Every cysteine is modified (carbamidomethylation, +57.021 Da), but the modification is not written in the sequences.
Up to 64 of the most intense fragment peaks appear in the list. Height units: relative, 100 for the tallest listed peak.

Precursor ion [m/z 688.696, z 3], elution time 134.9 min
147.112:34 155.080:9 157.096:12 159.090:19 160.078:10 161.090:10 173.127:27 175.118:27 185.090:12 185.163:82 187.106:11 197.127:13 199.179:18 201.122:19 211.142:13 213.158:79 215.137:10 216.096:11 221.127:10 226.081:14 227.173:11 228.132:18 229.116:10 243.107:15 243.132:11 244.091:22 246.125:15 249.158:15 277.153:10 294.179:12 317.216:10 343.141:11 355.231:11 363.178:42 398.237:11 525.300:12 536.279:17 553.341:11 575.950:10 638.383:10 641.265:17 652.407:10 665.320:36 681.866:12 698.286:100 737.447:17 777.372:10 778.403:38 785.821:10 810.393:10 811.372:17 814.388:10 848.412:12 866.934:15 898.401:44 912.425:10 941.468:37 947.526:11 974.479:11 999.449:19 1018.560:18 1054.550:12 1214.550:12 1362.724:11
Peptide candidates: {"VIVGPTGILNTTSLGYDGMR": "confident, 99%"}
Mods: none | Chemical formula: C90H150N24O29S | Calculated monoisotopic mass: 2063.0721 Da | Explained intensity: 39% | Protein: Uncharacterized protein (LOC115573999, A0A671WVG5) | Measured neutral mass: 2063.066 Da
What each peak is:
mz,ion
175.118,y1
185.163,a2
213.158,b2
363.178,y3
398.237,internal-GILN
641.265,y5
698.286,y6
737.447,b8
811.372,y7
848.412,y16++
898.401,y8
974.479,y19-NH3++
999.449,y9
Probable co-eluting peptide: VLNESYAACLYLENQFK [z=3] - y1 147.112, y2 294.179, y4 536.279, y5 665.320, b7 777.372, y6 778.403, y7 941.468, y8 1054.550

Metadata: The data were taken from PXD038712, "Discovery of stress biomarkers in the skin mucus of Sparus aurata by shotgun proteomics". The sample comes from Sparus aurata. Recorded for this sample: material: skin mucus; treatment: repeated net-handling. Digestion of the proteins employed trypsin. Instrument of acquisition: Q Exactive.